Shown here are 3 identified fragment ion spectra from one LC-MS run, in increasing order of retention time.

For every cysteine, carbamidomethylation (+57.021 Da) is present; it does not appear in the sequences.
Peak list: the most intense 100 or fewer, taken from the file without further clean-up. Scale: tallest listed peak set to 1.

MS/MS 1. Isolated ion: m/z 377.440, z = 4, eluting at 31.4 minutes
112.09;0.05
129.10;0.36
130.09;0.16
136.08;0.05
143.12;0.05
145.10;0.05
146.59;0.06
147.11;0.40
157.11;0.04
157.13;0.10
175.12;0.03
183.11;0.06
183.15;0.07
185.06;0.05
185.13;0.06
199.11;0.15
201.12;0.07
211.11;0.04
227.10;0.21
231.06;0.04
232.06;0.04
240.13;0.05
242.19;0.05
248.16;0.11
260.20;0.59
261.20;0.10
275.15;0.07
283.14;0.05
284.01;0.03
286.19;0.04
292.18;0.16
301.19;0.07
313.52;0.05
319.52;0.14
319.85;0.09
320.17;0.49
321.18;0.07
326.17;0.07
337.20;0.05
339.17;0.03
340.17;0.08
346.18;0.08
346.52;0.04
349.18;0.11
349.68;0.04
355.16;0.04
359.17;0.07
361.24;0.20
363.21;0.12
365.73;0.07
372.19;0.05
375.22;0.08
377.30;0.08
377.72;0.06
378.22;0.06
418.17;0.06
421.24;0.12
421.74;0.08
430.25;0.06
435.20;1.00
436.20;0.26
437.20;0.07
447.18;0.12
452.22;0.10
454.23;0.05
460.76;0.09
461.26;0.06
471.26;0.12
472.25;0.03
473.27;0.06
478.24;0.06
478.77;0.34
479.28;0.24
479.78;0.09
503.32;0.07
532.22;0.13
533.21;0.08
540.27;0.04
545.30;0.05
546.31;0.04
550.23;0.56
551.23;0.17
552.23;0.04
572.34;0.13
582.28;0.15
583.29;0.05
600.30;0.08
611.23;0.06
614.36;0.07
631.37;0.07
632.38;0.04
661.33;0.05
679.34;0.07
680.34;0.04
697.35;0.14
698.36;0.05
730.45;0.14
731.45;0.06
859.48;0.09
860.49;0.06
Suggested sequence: RYDDPEVQKDIK isolated at M+1
Conf.: 90%
Mods: none | Explained intensity: 68%
What each peak is: 112.09 immonium R-NH3 | 129.10 y1-H2O | 130.09 y1-NH3 | 136.08 immonium Y | 147.11 y1 | 199.11 PE-CO internal | 227.10 PE internal | 231.06 DD internal | 242.19 y2-H2O | 260.20 y2 | 261.20 y2 isotope | 292.18 a2 | 319.52 y8+++ | 319.85 y8+++ isotope | 320.17 b2 | 321.18 b2 isotope | 326.17 PEV internal | 365.73 y6++ | 372.19 QKD internal | 375.22 y3 | 418.17 b3-NH3 | 421.24 y7-H2O++ | 421.74 y7-H2O++ isotope | 430.25 y7++ | 435.20 b3 | 436.20 b3 isotope | 437.20 b3 2nd isotope | 454.23 PEVQ internal | 471.26 VQKD internal | 478.77 y8++ | 479.28 y8++ isotope | 479.78 y8++ 2nd isotope | 503.32 y4 | 532.22 b4-H2O | 550.23 b4 | 551.23 b4 isotope | 552.23 b4 2nd isotope | 614.36 y5-NH3 | 631.37 y5 | 632.38 y5 isotope | 697.35 PEVQKD internal | 698.36 PEVQKD internal isotope | 730.45 y6 | 731.45 y6 isotope | 859.48 y7 | 860.49 y7 isotope

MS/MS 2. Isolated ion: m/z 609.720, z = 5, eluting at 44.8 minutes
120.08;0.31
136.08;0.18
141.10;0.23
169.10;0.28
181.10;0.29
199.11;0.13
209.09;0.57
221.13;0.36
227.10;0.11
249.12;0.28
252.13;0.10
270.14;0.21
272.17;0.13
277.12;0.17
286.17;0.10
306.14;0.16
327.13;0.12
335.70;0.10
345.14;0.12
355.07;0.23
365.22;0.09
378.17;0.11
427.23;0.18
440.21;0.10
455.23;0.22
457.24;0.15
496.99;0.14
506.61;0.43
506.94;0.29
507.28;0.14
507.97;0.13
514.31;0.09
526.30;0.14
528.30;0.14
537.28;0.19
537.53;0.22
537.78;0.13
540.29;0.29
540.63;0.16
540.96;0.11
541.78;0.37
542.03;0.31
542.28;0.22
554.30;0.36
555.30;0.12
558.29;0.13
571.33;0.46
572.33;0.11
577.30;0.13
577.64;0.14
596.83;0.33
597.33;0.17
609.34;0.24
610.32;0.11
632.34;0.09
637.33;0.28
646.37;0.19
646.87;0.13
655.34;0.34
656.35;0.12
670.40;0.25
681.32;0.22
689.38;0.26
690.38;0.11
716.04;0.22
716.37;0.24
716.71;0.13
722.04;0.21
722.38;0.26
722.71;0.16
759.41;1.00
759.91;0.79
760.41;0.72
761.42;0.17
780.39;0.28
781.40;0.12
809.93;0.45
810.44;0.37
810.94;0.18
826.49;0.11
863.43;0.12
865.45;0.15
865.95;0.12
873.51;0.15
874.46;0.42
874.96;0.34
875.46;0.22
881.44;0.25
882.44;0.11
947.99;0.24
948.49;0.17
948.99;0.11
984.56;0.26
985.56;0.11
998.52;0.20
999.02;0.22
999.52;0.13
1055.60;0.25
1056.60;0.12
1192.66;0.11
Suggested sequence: EPPPPYVTPATFETPEVHAGTGVVGNKPR
Conf.: 90%
Mods: none | Explained intensity: 77%
What each peak is: 120.08 immonium F | 136.08 immonium Y | 141.10 PA-CO internal | 169.10 PA internal | 199.11 a2 | 209.09 b2-H2O | 221.13 TF-CO internal | 227.10 b2 | 249.12 TF internal | 252.13 TPA-H2O internal | 270.14 TPA internal | 272.17 y2 | 277.12 FE internal | 286.17 y5++ | 306.14 b3-H2O | 335.70 y6++ | 378.17 TFE internal | 455.23 PPPY internal | 457.24 PPYV internal | 506.61 y15+++ | 506.94 y15+++ isotope | 507.28 y15+++ 2nd isotope | 514.31 y4 | 528.30 y11++ | 540.29 y16+++ | 540.63 y16+++ isotope | 540.96 y16+++ 2nd isotope | 554.30 y5-NH3 | 555.30 y5-NH3 isotope | 558.29 PPYVT internal | 571.33 y5 | 572.33 y5 isotope | 596.83 y12++ | 597.33 y12++ isotope | 632.34 y18+++ | 646.37 y13++ | 646.87 y13++ isotope | 655.34 PPPYVT internal | 656.35 PPPYVT internal isotope | 670.40 y6 | 681.32 b6 | 722.04 y21+++ | 722.38 y21+++ isotope | 722.71 y21+++ 2nd isotope | 759.41 y15++ | 759.91 y15++ isotope | 760.41 y15++ 2nd isotope | 780.39 b7 | 781.40 b7 isotope | 809.93 y16++ | 810.44 y16++ isotope | 810.94 y16++ 2nd isotope | 826.49 y8 | 863.43 b8-H2O | 865.45 y17-H2O++ | 865.95 y17-H2O++ isotope | 874.46 y17++ | 874.96 y17++ isotope | 875.46 y17++ 2nd isotope | 881.44 b8 | 882.44 b8 isotope | 947.99 y18++ | 948.49 y18++ isotope | 948.99 y18++ 2nd isotope | 984.56 y10 | 985.56 y10 isotope | 998.52 y19++ | 999.02 y19++ isotope | 999.52 y19++ 2nd isotope | 1055.60 y11 | 1056.60 y11 isotope | 1192.66 y12

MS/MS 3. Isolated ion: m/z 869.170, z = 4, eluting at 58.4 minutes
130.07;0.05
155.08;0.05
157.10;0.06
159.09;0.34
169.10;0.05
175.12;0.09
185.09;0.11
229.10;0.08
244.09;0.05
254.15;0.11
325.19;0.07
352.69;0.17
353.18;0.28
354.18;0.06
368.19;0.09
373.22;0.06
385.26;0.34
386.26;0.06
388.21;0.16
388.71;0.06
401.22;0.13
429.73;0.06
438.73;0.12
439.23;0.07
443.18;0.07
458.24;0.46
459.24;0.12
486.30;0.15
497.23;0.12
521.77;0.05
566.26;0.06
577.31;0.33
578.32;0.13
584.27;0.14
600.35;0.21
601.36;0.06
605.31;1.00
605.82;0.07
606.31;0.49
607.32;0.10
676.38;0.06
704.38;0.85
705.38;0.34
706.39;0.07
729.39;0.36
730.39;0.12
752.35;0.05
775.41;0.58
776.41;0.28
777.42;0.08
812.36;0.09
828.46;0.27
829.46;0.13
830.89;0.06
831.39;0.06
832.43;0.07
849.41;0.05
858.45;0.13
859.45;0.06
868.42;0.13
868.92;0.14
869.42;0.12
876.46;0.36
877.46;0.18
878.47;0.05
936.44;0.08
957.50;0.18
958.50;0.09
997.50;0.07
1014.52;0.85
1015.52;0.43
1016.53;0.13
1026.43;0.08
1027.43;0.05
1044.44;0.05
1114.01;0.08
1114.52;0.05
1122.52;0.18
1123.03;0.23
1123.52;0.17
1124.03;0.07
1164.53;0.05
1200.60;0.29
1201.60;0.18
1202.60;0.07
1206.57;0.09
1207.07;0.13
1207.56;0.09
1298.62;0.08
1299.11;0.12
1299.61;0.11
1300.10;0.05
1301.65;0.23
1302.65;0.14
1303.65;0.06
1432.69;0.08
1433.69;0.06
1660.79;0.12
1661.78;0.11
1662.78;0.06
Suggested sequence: [Acetyl]-VGGFGFVATPSPAPGVNESPMMTWGEVENTPLR
Conf.: 99%
Mods: acetylation on the N-terminus | Explained intensity: 48%
What each peak is: 159.09 immonium W | 175.12 y1 | 254.15 PGV internal | 325.19 APGV internal | 353.18 PSPA internal | 354.18 PSPA internal isotope | 368.19 PGVN internal | 385.26 y3 | 386.26 y3 isotope | 486.30 y4 | 497.23 PGVNE internal | 584.27 PGVNES internal | 600.35 y5 | 729.39 y6 | 730.39 y6 isotope | 828.46 y7 | 829.46 y7 isotope | 830.89 y14++ | 831.39 y14++ isotope | 957.50 y8 | 958.50 y8 isotope | 997.50 y9-NH3 | 1014.52 y9 | 1015.52 y9 isotope | 1016.53 y9 2nd isotope | 1114.01 y20-NH3++ | 1114.52 y20-NH3++ isotope | 1122.52 y20++ | 1123.03 y20++ isotope | 1123.52 y20++ 2nd isotope | 1124.03 y20++ 3rd isotope | 1200.60 y10 | 1201.60 y10 isotope | 1202.60 y10 2nd isotope | 1206.57 y22++ | 1207.07 y22++ isotope | 1207.56 y22++ 2nd isotope | 1298.62 y24++ | 1299.11 y24++ isotope | 1299.61 y24++ 2nd isotope | 1300.10 y24++ 3rd isotope | 1301.65 y11 | 1302.65 y11 isotope | 1303.65 y11 2nd isotope | 1432.69 y12 | 1433.69 y12 isotope | 1660.79 y14 | 1661.78 y14 isotope | 1662.78 y14 2nd isotope

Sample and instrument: organism=Homo sapiens. Proteolysis was carried out with trypsin. Frag. method: HCD.